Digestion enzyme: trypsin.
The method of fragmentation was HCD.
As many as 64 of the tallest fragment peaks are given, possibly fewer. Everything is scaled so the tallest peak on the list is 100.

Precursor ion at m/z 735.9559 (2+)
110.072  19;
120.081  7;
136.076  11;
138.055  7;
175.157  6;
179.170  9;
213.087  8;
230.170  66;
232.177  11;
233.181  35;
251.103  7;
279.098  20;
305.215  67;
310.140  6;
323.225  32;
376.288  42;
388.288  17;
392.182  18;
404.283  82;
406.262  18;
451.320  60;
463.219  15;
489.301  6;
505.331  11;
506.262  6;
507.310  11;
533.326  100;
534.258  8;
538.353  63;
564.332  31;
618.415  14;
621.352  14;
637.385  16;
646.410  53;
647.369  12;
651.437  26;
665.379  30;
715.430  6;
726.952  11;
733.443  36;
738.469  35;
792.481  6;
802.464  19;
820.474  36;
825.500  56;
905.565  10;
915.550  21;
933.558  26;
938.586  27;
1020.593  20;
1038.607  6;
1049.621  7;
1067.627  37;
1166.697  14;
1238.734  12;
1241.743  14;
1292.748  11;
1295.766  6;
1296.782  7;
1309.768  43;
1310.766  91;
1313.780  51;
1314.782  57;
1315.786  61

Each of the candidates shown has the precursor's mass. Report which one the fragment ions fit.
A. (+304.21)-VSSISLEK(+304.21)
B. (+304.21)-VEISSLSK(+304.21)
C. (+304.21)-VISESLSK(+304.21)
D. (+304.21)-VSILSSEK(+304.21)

Best fit: B
Number of matched b and y ions: 4 for A, 14 for B, 10 for C and 4 for D.

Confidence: 0.99
Identified fragments:
533.326: b2
404.283: b1
305.215: intact tag
538.353: y2
451.320: y1
825.500: y5
646.410: b3
376.288: a1
1067.627: y7
820.474: b5
733.443: b4
738.469: y4
938.586: y6
933.558: b6
651.437: y3
915.550: b6-H2O
1020.593: b7
802.464: b5-H2O
618.415: a3
505.331: a2
726.952: p-H2O 2+
905.565: a6
1049.621: y7-H2O
715.430: b4-H2O
792.481: a5